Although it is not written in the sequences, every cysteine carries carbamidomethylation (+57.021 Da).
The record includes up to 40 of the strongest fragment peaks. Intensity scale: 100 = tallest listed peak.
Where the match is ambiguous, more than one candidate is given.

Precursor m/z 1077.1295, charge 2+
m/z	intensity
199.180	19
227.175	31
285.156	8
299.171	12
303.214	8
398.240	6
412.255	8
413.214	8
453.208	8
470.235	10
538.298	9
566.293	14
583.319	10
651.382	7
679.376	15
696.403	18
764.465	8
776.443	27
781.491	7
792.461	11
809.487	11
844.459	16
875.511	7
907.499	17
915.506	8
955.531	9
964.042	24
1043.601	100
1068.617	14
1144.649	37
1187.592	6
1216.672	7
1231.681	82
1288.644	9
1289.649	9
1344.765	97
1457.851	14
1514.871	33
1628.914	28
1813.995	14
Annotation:
mz,ion
199.18,a2
227.18,b2
285.16,NGI internal
299.17,IGQ internal
303.21,y2
398.24,NGIL internal
412.26,IIGQ internal
413.21,IGQN internal
679.38,b7-17
696.40,b7
776.44,y6
781.49,a8
792.46,b8-17
809.49,b8
875.51,y7
907.50,y17^2
955.53,y18-17^2
964.04,y18^2
1043.60,y9
1068.62,precursor-17^2
1144.65,y10
1231.68,y11
1344.77,y12
1457.85,y13
1514.87,y14
1628.91,y15
1814.00,y17
Peptide call: LIIGQNGILSTPAVSCIIRK, probability 99%
Modifications: only the fixed ones; Calculated monoisotopic mass: 2152.2402 Da; Share of listed intensity explained: 85%; Cleavages seen: 12 of 19; From protein: Phosphoglucomutase-like protein 5 (PGM5, Q15124); Residues whose order the peaks leave open: G4-Q5, P12-A13, S15-I18, R19-K20

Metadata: Organism of origin: Homo sapiens. Conditions of this sample: material: right atrium biopsy; clinical group: mitral valve regurgitation; fraction: 7. Proteins were digested with trypsin. Acquisition: HCD on Q Exactive.